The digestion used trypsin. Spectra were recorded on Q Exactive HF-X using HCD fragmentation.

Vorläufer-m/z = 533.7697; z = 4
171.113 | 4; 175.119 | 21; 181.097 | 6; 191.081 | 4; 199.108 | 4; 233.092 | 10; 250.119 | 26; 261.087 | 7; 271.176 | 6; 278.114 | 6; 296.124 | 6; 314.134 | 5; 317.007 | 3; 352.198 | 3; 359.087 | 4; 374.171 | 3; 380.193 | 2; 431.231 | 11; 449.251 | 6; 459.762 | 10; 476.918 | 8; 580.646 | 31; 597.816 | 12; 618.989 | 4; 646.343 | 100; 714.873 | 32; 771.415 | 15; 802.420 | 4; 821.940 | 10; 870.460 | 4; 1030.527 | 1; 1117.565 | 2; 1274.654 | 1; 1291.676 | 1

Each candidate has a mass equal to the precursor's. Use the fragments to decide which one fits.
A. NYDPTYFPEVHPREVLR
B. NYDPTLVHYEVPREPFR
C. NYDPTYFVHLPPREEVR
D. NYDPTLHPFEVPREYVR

Candidate D: NYDPTLHPFEVPREYVR. Count of matched b and y ions: 7 for A, 9 for B, 7 for C and 14 for D.

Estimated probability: 99%
Labelled peaks: y10 2+ at 646.343, y11 2+ at 714.873, y14 3+ at 580.646, a2 at 250.119, y1 at 175.119, y12 2+ at 771.415, y9 2+ at 597.816, y10 3+ at 431.231, y7 2+ at 459.762, y13 2+ at 821.940, y11 3+ at 476.918, b2-NH3 at 261.087, b2 at 278.114, internal PTLH at 449.251, internal DPT-H2O at 296.124, internal PT-H2O at 181.097, internal DPT at 314.134, y15 3+ at 618.989, y14 2+ at 870.460, y6-NH3 at 802.420, internal PT-CO at 171.113, internal PT at 199.108, internal PFE at 374.171, internal TLH at 352.198, y10 at 1291.676, y10-NH3 at 1274.654, y8-NH3 at 1030.527